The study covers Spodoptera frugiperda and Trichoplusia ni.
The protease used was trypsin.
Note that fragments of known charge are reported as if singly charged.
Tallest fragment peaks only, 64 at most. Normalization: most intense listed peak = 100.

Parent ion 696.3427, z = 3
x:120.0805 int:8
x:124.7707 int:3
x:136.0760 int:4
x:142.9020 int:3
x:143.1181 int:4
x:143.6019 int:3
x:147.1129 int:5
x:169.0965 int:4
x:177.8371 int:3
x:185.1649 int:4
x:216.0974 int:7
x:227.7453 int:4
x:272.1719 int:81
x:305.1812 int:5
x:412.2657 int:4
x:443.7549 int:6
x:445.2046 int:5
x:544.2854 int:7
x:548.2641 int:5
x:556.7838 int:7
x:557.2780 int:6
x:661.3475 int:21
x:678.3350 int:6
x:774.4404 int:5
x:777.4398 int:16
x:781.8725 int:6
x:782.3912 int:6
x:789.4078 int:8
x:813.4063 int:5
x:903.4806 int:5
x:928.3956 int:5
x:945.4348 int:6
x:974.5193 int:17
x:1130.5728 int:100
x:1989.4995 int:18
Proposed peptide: NTTQIEEEPAAEILNESAK, 0.99
Formula: C87H143N23O36 | Calculated monoisotopic mass: 2086.0066 Da | Precursor mass error: -0.2 ppm | Intensity explained: 23% | Cleavages seen: 10 of 18 | Taxon: Trichoplusia ni
Ion assignments: 147.1129 is y1 | 216.0974 is b2 | 305.1812 is y3 | 445.2046 is b4 | 548.2641 is y5 | 661.3475 is y6 | 774.4404 is y7 | 813.4063 is y15-NH3²⁺ | 903.4806 is y8 | 928.3956 is b8-NH3 | 945.4348 is b8 | 974.5193 is y9